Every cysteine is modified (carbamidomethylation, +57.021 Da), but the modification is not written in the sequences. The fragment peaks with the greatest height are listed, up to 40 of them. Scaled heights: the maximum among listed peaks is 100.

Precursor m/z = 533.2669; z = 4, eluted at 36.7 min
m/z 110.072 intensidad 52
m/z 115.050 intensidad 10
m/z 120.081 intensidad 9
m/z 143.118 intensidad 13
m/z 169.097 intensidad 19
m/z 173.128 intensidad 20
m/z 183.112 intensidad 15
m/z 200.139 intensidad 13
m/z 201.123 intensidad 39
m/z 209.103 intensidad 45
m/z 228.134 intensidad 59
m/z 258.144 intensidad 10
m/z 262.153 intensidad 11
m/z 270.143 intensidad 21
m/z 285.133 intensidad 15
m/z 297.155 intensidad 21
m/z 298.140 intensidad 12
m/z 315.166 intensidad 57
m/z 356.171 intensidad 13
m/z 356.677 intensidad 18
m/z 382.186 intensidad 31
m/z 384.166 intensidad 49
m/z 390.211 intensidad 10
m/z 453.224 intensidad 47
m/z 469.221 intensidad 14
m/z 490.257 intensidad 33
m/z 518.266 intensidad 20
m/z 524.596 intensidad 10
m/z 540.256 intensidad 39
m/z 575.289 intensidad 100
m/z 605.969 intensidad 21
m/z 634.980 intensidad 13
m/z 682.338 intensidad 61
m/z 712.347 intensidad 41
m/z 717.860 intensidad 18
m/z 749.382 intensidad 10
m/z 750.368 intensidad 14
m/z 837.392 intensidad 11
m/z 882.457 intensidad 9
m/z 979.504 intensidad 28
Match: GGLSPFHAPAQ[+0.9840]SPGLHGGAAGSR, 99%
Chemical formula: C92H140N30O29
Share of listed intensity explained: 86%
Protein's organism: Homo sapiens
Peak annotations: 575.289 y7; 682.338 y15++; 228.134 b3; 315.166 b4; 110.072 imm H; 453.224 int(PFHA); 209.103 int(HA); 712.347 y8; 201.123 int(LS); 490.257 y11++; 382.186 int(PFH); 979.504 y11; 297.155 b4-H2O; 605.969 y19+++; 518.266 y6; 173.128 int(LS-CO); 169.097 int(AP); 717.860 y16++; 356.677 y8++; 183.112 int(LS-H2O); 285.133 int(FH); 469.221 int(SPFH); 200.139 a3; 356.171 int(FHA); 634.980 y20+++; 298.140 int(PAQ[+0.9840]); 262.153 y2; 390.211 y4; 524.596 y17+++; 258.144 int(GLS); 115.050 b2; 749.382 b8-H2O; 120.081 imm F; 882.457 y10

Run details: Source species: Homo sapiens. Proteins were proteolysed with trypsin. Fragmentation by HCD.